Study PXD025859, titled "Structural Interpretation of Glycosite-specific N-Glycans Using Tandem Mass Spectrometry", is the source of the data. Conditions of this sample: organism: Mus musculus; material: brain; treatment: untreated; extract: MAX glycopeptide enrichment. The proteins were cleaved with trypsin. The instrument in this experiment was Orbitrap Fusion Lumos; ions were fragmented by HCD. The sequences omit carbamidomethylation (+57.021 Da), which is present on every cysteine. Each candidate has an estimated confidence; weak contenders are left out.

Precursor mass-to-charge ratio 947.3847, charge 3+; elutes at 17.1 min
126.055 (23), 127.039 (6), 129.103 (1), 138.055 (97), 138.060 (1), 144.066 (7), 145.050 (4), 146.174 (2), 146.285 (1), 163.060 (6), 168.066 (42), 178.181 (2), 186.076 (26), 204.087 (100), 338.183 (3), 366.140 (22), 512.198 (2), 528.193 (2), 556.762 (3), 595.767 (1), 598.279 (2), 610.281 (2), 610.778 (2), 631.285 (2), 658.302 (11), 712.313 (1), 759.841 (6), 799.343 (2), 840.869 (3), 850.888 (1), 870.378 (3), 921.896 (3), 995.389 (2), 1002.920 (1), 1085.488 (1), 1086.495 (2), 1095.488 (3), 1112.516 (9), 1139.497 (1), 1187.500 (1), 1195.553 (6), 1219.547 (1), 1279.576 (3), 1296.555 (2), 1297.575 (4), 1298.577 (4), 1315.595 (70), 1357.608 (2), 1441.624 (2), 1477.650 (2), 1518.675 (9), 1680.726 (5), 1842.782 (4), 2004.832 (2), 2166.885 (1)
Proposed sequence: KN[+1727.6130]ASNMEYR
Confidence: probable, 90%
Chemical formula: C111H182N18O65S
Precursor mass error: +4.0 ppm
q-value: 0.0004
Peak assignments: HexNAc fragment 138.055 | HexNAc fragment 144.066 | HexNAc-2H2O 168.066 | HexNAc-H2O 186.076 | HexNAc 204.087 | y2 338.183 | HexHexNAc 366.140 | HexHexNAcFuc 512.198 | Hex2HexNAc 528.193 | Y0++ 556.762 | Y1++ 658.302 | y5 712.313 | Y2++ 759.841 | y6 799.343 | Y3++ 840.869 | y7 870.378 | Y4++ 921.896 | Y5++ 1002.920 | Y0 1112.516 | Y1 1315.595 | Y2 1518.675 | Y3 1680.726 | Y4 1842.782 | Y5 2004.832